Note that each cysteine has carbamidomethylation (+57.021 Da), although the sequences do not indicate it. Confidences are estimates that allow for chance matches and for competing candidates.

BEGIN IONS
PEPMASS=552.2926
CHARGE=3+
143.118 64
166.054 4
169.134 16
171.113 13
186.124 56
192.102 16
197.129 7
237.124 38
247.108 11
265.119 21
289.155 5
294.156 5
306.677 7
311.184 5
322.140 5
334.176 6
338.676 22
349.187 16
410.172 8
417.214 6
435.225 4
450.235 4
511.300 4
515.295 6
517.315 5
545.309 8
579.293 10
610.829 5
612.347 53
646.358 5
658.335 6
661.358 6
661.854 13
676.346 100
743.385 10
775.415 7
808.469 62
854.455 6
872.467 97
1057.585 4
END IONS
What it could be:
* GLYTYGKPVPGRVTM(+15.99), probability 0.99
Modifications: oxidation on M15
Theoretical neutral mass: 1653.8549 Da
Share of listed intensity explained: 90%
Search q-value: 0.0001
Order not fixed by the main ion series: G1-L2, G6-K7, G11-T14
Matched peaks: 143.118 a2, 166.054 y1, 169.134 internal PV-CO, 171.113 b2, 186.124 internal GK, 197.129 internal PV, 237.124 internal YT-CO, 247.108 internal YT-H2O, 265.119 internal YT, 306.677 y6-CH4SO++, 311.184 internal PGR, 322.140 internal TYG, 334.176 b3, 338.676 y6++, 349.187 internal YGK, 417.214 b4-H2O, 435.225 b4, 450.235 internal TYGK, 511.300 internal PGRVT, 515.295 y5-CH4SO, 579.293 y5, 610.829 y11++, 612.347 y6-CH4SO, 658.335 y6-H2O, 661.358 y12++, 676.346 y6, 775.415 y7, 808.469 y8-CH4SO, 854.455 y8-H2O, 872.467 y8, 1057.585 y10

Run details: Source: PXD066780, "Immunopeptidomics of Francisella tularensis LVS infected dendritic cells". Measurement was carried out with no protease digestion. Spectra from Q Exactive.